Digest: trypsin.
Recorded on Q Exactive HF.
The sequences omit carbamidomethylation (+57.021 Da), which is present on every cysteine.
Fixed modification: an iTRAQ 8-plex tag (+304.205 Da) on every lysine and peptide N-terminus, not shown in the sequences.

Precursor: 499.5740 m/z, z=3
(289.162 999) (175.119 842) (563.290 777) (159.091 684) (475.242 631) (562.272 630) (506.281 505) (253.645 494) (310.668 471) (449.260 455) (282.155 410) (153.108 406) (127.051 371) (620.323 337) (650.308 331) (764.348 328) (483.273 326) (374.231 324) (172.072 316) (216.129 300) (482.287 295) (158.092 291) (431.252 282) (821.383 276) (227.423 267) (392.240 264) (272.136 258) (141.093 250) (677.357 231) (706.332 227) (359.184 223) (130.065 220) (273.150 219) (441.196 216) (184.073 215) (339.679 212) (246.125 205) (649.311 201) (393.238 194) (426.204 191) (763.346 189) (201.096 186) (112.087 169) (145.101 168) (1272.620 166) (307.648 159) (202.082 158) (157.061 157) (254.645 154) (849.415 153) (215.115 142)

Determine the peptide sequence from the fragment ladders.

The precursor is at m/z 499.5740, its charge is 3+, and its neutral mass is 1495.700 Da.

The y series goes from the C-terminus, and its starting value is water plus a proton (19.018):
y1 175.119: +156.101 = R
y? 289.162: +114.043 = a mass that would fit N, or G + G
y? 475.242: +186.080 = W
y? 562.272: +87.030 = S
y? 649.311: +87.039 = S
y? 706.332: +57.021 = G
y? 763.346: +57.014 = G
From the end of the y ladder to the whole peptide (MH+): 733.36 = residues not identified by this step

b ions, from the N-terminus, starting at a proton (1.007):
b1 392.240: +391.233 = S with the terminal +304.21
b2 449.260: +57.020 = G
b3 506.281: +57.021 = G
b? 620.323: +114.042 = a mass that would fit N, or G + G
b? 677.357: +57.034 = G

The complement of y 763.346 lies 57.01 from b 677.357: G

Sequence with mass gaps: SGG[gap 114.042]GGGGSSW[gap 114.043]R.

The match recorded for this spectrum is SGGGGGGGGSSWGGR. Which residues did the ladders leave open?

GG accounts for the 114.042 gap (calc. 114.043).
GG accounts for the 114.043 gap (calc. 114.043).
The peptide's calculated mass is 1495.707 Da.

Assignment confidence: 0.99
Annotation: 289.16 (y3+); 175.12 (y1+); 159.09 (imm W); 475.24 (y4+); 562.27 (y5+); 506.28 (b3+); 449.26 (b2+); 620.32 (b5+); 172.07 (internal-GGG); 158.09 (y1-NH3+); 431.25 (b2-H2O+); 392.24 (b1+); 272.14 (y3-NH3+); 677.36 (b6+); 706.33 (y7+); 184.07 (internal-GGS-H2O); 649.31 (y6+); 763.35 (y8+); 112.09 (imm R-NH3); 202.08 (internal-GGS); 215.12 (y2-NH3+)